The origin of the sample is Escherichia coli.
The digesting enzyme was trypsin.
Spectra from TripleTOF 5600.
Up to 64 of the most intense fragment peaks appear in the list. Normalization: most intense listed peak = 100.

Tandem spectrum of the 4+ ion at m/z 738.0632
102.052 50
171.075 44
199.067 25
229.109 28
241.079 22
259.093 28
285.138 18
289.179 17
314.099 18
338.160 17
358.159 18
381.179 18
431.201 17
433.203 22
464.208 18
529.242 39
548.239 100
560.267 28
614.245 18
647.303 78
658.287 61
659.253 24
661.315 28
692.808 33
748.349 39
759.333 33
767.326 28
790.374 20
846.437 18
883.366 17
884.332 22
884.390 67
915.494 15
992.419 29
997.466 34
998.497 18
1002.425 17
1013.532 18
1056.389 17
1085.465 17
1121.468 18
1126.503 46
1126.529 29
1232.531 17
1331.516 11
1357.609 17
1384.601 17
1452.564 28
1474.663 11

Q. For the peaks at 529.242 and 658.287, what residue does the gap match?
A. Observed difference: 129.045. Matching residue: glutamate (E). Residue mass: 129.043.

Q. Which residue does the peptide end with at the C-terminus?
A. Arginine, R.

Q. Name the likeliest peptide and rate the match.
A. ERNEEPEIEEEIDESEDETVDEER
Match confidence: 98%
Other candidates: none found

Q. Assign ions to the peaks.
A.
| m/z | ion |
|---|---|
| 259.093 | EE internal |
| 433.203 | y3+ |
| 529.242 | b4+ |
| 548.239 | y4+ |
| 647.303 | y5+ |
| 658.287 | b5+ |
| 692.808 | b11++ |
| 748.349 | y6+ |
| 884.390 | b7+ |
| 992.419 | y8+ |
| 997.466 | b8+ |
| 1121.468 | y9+ |
| 1126.503 | b9+ |
| 1384.601 | b11+ |
| 1452.564 | y12+ |

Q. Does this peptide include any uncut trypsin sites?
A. Missed cleavage count: 1; located after R2.